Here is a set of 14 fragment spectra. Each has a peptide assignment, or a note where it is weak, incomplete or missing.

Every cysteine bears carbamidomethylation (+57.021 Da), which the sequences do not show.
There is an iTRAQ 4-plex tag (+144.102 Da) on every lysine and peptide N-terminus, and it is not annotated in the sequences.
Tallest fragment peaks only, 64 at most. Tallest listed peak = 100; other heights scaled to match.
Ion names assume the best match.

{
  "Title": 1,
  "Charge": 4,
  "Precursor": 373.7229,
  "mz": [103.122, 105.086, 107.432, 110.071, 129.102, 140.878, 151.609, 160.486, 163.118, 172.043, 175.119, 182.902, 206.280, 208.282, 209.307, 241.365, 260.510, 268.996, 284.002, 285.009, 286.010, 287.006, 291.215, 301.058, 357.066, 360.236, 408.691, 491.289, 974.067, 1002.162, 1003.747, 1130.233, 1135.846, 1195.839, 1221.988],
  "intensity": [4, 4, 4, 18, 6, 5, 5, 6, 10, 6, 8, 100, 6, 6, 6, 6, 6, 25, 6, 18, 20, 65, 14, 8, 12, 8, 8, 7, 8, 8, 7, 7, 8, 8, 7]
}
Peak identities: nothing assigned
ID: none found

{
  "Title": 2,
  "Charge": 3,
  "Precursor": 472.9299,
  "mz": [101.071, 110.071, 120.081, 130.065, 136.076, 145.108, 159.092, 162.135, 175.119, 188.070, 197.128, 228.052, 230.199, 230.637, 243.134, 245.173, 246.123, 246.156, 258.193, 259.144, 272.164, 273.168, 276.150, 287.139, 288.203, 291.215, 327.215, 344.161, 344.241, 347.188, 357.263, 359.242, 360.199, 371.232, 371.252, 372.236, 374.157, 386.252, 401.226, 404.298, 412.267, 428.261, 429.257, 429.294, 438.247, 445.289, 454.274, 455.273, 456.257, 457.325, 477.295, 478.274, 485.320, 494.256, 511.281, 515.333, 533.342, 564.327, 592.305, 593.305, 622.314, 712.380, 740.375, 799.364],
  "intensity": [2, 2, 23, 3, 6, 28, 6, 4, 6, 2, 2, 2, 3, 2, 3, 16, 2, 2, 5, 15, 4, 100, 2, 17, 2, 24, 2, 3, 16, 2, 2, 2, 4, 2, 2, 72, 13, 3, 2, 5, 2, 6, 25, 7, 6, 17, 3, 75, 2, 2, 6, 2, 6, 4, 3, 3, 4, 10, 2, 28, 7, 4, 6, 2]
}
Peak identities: 120.081 Imm-F | 136.076 Imm-Y | 145.108 cleaved tag | 159.092 Imm-W | 230.199 a1 | 230.637 y2-NH3(2+) | 258.193 b1 | 291.215 y1 | 477.295 y2 | 478.274 b3 | 564.327 y3 | 593.305 b4 | 712.380 a5 | 740.375 b5
ID: LYGDFLSWK [95%]
Mass error: -1.0 ppm

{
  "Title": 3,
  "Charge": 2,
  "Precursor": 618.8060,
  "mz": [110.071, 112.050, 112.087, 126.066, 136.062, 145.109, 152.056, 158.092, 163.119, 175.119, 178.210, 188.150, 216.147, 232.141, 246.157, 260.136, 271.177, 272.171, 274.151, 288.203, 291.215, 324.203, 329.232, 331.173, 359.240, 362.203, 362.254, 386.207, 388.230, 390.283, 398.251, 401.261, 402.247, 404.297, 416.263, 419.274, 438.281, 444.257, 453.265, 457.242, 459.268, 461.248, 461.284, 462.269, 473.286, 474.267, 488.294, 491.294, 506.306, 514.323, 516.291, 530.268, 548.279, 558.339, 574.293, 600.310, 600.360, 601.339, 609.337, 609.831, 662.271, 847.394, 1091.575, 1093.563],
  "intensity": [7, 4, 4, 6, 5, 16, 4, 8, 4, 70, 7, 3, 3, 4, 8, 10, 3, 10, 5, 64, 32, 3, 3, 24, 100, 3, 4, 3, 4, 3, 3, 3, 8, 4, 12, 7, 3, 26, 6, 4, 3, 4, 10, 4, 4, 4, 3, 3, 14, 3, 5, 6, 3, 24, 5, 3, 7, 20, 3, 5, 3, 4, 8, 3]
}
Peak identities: nothing assigned
ID: no reliable match

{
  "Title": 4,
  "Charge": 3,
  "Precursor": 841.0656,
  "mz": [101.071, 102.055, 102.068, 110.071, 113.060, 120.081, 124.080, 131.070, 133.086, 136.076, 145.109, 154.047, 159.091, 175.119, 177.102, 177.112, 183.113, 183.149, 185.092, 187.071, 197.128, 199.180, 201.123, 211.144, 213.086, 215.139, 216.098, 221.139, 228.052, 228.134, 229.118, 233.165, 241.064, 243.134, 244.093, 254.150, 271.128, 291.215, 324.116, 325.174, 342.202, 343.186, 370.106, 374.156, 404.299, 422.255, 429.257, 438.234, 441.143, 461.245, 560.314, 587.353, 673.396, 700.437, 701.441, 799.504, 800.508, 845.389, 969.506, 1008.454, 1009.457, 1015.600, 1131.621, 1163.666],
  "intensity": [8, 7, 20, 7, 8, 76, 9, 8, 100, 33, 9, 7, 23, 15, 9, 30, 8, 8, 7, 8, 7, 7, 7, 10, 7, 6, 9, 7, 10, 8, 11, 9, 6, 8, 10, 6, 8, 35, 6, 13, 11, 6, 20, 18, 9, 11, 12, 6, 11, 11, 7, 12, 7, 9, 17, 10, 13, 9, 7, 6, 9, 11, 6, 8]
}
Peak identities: nothing assigned
ID: unknown

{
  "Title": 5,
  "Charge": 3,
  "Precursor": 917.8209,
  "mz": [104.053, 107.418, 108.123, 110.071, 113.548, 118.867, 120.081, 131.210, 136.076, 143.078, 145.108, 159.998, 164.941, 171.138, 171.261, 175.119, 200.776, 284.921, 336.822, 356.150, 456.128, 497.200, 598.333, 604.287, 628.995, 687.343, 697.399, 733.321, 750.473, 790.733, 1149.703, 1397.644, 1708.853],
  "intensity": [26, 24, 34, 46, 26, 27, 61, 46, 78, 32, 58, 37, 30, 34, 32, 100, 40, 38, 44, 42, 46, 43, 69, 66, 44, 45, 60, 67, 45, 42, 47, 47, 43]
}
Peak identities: nothing assigned
ID: not identified

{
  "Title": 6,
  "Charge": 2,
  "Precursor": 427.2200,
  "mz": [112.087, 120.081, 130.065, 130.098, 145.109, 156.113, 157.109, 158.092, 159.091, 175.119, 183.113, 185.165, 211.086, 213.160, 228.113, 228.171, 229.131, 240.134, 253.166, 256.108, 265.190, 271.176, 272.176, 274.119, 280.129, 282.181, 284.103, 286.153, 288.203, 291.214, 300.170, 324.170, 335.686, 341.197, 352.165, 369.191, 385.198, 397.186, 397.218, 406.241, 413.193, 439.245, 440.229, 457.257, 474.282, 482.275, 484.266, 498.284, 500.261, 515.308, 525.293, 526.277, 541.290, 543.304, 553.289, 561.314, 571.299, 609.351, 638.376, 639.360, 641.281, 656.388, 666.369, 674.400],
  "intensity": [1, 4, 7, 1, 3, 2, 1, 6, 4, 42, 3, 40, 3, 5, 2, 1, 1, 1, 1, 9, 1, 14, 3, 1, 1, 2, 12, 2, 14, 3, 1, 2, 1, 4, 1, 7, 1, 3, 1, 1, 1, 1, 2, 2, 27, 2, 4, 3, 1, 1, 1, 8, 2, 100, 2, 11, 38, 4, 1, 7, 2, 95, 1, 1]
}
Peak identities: nothing assigned
ID: unassigned

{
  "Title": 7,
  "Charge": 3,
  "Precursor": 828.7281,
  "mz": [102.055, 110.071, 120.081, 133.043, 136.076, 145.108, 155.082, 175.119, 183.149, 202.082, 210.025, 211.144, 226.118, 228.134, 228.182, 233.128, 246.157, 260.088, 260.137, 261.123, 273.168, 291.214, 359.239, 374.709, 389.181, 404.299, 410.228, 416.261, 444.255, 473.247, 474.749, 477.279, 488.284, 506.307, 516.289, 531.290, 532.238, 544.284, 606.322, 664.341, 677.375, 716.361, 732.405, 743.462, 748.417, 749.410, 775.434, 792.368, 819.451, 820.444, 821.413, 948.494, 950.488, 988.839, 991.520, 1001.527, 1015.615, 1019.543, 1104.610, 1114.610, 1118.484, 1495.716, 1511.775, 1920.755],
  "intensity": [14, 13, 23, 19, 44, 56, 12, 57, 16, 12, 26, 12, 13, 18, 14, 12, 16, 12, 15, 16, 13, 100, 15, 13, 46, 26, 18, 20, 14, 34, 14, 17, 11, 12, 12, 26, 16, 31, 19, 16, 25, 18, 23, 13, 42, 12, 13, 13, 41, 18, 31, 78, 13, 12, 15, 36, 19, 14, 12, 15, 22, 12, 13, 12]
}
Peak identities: nothing assigned
ID: unknown

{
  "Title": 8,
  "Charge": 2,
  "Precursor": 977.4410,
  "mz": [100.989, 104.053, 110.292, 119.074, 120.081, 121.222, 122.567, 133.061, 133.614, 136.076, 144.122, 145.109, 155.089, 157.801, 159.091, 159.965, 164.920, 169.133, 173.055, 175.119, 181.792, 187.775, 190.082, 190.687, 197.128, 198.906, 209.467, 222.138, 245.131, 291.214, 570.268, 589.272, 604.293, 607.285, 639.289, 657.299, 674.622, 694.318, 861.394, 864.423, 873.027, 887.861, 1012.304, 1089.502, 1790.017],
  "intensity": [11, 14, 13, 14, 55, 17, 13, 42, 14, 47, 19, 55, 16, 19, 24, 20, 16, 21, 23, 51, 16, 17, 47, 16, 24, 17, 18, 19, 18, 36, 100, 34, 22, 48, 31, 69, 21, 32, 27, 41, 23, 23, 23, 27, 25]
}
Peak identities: nothing assigned
ID: no reliable match

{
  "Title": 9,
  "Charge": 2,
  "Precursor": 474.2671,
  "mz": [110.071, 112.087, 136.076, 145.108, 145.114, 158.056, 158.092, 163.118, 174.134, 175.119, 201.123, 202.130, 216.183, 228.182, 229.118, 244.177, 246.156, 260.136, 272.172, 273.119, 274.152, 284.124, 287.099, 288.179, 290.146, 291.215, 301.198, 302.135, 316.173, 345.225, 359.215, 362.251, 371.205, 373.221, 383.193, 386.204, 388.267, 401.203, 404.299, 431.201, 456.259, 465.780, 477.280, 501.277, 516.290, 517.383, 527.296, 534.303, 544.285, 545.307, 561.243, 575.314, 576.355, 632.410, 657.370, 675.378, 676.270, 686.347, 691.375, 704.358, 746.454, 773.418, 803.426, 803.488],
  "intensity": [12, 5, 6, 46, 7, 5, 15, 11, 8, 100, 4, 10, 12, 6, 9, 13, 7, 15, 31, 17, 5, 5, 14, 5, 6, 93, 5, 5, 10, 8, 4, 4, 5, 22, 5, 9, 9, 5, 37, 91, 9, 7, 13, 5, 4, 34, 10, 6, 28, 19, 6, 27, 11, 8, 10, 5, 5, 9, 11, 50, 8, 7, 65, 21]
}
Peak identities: 112.087 Imm-R-NH3 | 145.108 cleaved tag | 158.092 y1-NH3 | 175.119 y1 | 216.183 a1 | 244.177 b1 | 273.119 y2-NH3 | 284.124 int. ETA-H2O | 290.146 y2 | 302.135 int. ETA | 345.225 a2 | 373.221 b2 | 386.204 y3-NH3 | 401.203 int. TALD | 456.259 b3-H2O | 527.296 b4-H2O | 545.307 b4 | 575.314 y5 | 686.347 y6-H2O | 704.358 y6 | 773.418 b6
ID: VETALDR [55%]

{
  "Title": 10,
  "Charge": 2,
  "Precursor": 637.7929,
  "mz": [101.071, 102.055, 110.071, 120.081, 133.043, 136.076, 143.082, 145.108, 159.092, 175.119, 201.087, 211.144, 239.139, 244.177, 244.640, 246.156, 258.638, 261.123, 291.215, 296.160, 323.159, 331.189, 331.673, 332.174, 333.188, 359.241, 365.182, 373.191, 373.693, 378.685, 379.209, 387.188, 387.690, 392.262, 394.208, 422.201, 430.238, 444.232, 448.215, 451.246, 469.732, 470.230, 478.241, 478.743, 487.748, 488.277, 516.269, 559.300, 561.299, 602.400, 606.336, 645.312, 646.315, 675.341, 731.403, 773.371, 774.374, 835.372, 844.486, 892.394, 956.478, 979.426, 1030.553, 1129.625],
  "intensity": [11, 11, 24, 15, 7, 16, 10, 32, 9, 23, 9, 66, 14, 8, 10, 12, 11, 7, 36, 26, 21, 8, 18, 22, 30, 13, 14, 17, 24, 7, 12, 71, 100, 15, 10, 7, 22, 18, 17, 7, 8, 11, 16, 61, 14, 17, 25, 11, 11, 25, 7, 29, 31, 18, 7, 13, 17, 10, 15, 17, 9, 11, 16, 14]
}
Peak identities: nothing assigned
ID: not identified

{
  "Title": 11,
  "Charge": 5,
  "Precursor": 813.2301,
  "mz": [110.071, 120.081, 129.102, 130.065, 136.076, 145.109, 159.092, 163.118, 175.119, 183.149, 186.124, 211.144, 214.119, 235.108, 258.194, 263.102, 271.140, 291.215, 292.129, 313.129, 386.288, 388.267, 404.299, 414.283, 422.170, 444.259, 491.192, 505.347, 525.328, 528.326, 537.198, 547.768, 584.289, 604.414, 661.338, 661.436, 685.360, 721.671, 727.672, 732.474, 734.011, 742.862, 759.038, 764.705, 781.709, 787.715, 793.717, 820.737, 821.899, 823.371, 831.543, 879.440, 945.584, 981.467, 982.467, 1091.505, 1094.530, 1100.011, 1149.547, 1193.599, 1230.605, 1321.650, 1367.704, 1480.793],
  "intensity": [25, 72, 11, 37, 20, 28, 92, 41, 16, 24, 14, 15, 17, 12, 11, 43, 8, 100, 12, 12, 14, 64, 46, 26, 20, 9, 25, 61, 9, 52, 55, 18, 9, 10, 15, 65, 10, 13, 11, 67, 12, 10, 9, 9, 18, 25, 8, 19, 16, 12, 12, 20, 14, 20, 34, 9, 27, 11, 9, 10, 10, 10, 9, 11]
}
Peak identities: nothing assigned
ID: unassigned

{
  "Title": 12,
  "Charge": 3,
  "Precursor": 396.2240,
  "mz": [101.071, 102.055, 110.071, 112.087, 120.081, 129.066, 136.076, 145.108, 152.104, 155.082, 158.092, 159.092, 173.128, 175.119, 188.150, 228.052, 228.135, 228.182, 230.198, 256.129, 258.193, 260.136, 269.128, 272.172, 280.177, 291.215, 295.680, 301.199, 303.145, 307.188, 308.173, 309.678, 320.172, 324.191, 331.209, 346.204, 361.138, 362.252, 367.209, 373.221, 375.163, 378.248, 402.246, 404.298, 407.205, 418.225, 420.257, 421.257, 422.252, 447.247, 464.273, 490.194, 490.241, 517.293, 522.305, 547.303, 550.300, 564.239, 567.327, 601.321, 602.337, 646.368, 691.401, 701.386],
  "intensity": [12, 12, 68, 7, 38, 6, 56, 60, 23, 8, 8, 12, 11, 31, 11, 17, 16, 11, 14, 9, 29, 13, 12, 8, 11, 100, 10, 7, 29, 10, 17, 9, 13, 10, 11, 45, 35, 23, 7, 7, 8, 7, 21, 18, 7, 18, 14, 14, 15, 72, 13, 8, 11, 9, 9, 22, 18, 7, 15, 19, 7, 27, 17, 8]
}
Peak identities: nothing assigned
ID: unknown

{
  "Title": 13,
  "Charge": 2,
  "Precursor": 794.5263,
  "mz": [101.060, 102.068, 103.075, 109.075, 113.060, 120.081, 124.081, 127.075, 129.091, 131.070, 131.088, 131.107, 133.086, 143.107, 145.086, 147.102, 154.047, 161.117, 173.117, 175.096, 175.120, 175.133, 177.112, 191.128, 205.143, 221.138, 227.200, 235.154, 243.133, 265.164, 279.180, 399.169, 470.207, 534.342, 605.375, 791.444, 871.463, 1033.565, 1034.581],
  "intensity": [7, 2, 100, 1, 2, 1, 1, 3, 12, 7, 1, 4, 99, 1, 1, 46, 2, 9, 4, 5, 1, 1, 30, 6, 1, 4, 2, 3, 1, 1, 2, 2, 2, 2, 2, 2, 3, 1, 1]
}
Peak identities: nothing assigned
ID: no peptide assigned

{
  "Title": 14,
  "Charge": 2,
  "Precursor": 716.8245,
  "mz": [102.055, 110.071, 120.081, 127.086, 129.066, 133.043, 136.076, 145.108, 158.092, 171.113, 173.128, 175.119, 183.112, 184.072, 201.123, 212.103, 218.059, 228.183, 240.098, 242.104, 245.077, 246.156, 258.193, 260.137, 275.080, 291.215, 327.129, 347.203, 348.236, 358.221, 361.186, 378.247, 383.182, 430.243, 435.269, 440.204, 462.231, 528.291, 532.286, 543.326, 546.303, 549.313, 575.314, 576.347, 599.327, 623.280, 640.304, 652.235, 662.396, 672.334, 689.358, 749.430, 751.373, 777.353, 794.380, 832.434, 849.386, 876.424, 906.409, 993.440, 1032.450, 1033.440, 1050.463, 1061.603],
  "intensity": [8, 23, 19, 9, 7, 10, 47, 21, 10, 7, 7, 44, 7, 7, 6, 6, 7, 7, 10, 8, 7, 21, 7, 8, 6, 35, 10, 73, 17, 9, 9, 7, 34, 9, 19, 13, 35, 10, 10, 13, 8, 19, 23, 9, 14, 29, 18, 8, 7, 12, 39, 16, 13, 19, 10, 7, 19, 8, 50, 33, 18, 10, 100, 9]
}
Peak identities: nothing assigned
ID: unassigned

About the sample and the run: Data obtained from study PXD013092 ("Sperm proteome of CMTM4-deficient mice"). The sample was sourced from Mus musculus. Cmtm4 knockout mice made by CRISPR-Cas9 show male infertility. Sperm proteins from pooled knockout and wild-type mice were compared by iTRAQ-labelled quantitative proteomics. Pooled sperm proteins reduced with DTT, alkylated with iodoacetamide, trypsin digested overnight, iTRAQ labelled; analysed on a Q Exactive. Experimental condition: material: sperm; itraq mix: Cmtm4 knockout and wild type. For digestion, trypsin was used. The peptides were measured on Q Exactive.